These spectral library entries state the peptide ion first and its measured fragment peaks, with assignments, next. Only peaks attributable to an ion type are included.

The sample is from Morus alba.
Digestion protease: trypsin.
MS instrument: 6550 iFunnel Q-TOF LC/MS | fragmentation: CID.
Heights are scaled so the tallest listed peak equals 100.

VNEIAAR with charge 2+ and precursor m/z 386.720
72.080	100	imm(V)
175.116	4	y1
197.090	10	b2-NH3
214.117	56	b2
246.156	14	y2
317.191	44	y3
337.176	7	y6++
343.160	21	b3
357.176	4	NEI internal
378.208	11	precursor-NH3++
430.277	15	y4
439.215	7	b4-NH3
559.316	26	y5
673.359	27	y6
ID confidence: very high

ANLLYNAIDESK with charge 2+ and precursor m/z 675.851
86.096	14	imm(L/I)
147.110	12	y1
186.088	100	b2
234.143	21	y2
299.170	64	b3
345.183	7	y3-H2O
363.182	8	y3
412.255	10	b4
478.212	17	y4
575.323	9	b5
662.334	6	y6
776.379	11	y7
939.437	39	y8
1052.520	23	y9
1165.594	7	y10
ID confidence: very high

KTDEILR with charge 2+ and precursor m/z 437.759
84.080	100	imm(K-NH3)
101.109	23	a1
175.118	25	y1
212.134	19	b2-H2O
230.146	13	b2
429.243	46	precursor-NH3++
530.324	16	y4
645.356	26	y5
728.392	16	y6-H2O
746.402	37	y6
ID confidence: high